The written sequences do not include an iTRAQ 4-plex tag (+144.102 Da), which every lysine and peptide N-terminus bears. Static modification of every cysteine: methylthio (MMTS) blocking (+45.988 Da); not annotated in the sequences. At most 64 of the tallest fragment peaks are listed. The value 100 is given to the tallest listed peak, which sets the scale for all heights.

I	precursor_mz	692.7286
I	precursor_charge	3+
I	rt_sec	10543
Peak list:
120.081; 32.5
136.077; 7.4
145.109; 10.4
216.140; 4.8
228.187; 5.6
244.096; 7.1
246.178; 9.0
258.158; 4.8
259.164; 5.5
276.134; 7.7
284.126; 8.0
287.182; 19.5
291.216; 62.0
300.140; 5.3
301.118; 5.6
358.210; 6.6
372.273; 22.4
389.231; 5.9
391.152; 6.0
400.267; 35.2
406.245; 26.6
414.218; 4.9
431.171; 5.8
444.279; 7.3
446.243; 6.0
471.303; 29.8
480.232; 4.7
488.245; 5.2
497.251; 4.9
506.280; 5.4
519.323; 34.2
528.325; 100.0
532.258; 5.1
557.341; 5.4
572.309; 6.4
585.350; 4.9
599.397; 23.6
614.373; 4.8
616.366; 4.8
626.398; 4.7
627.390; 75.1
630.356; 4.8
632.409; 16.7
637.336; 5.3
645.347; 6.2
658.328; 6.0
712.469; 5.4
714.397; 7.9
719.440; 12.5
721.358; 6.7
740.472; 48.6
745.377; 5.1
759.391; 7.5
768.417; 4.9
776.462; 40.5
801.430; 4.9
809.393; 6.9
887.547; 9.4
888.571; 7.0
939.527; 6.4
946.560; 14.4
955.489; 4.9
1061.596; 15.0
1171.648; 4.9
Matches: {"AALAGVLFQDGLGSILDK": 0.99}
Formula: C89[13C]6H158N22[15N]2O27
Mass error: -11.1 ppm
Matched intensity: 72%
Cleavages seen: 15 of 17
Protein match: Glycine--tRNA ligase beta subunit (glyS, B5EMS4)
Position in protein: 347-364
Taxon: Acidithiobacillus ferrooxidans
Precursor neutral mass: 2075.164 Da
Order taken from the database: A1-A2, G11-L12
Annotation: immonium F 120.08; cleaved tag 145.11; FQ internal 276.13; b2+ 287.18; y1+ 291.22; a3+ 372.27; b3+ 400.27; y2+ 406.25; b4+ 471.30; y3+ 519.32; b5+ 528.33; a6+ 599.40; b6+ 627.39; y4+ 632.41; y5+ 719.44; b7+ 740.47; y6+ 776.46; b8+ 887.55; y8+ 946.56; y9+ 1061.60; y10-H2O+ 1171.65

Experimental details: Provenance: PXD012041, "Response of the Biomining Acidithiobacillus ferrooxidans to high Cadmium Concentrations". The origin of the sample is Acidithiobacillus ferrooxidans ATCC 53993. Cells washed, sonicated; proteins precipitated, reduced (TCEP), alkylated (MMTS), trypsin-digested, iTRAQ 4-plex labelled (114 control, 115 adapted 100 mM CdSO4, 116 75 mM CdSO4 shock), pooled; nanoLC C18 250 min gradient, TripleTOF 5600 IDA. Sample conditions: strain: ATCC 53993; material: cells; itraq mix: control (114), adapted to 100 mM CdSO4 (115), 60 min shock in 75 mM CdSO4 (116). The peptides result from digestion with trypsin. Source instrument: TripleTOF 5600.